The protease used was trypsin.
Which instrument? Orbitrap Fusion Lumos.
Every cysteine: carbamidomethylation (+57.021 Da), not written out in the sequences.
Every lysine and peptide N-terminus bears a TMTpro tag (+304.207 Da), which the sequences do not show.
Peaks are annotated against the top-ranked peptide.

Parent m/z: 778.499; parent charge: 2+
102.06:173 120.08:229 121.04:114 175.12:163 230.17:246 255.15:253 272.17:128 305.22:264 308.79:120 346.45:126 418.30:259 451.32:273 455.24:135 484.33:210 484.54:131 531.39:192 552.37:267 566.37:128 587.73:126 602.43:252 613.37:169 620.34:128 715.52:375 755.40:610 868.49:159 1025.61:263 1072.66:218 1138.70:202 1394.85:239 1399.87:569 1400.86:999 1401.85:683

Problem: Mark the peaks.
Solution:
ion	m/z
immonium E	102.06
y1	175.12
y2-NH3	255.15
y2	272.17
intact tag	305.22
b1	418.30
y4	484.33
b2	531.39
b3	602.43
y5	613.37
b4	715.52
y9	1025.61
b7	1072.66
y10	1138.70

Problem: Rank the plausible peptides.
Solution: LLALVEEVLPR - probable